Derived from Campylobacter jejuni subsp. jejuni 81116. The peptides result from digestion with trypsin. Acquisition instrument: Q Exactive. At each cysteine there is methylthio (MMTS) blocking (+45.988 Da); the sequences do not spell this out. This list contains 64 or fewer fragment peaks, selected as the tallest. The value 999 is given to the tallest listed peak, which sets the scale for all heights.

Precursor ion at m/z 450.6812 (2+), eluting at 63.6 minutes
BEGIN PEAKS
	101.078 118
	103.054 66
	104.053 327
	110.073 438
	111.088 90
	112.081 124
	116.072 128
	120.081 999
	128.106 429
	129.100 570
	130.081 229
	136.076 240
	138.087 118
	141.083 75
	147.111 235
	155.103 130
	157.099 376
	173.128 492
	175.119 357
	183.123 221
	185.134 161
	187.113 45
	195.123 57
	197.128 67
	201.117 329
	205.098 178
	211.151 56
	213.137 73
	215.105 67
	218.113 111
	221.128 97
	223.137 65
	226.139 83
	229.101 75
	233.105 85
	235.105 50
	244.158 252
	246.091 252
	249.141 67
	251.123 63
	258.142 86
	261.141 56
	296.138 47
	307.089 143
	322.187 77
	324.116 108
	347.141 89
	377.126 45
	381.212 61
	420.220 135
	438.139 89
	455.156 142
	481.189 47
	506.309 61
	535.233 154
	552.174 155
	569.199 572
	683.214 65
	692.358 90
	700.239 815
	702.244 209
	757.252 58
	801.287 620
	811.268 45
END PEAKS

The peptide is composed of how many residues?
7 residues.

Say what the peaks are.
175.119 [y1 +R], 324.116 [y2 +C], 455.156 [y3 +M], 569.199 [y4 +N], 700.239 [y5 +M], 801.287 [y6 +T], 307.089 [y2-NH3], 552.174 [y4-NH3], 683.214 [y5-NH3], 173.128 [a2], 347.141 [int. TMN], 104.053 [M immonium]

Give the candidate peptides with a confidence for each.
1) VTMNMCR (firm)

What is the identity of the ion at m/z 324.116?
The peak at m/z 324.116 comes from y2, that is, the last 2 residues (CR), charge 1+.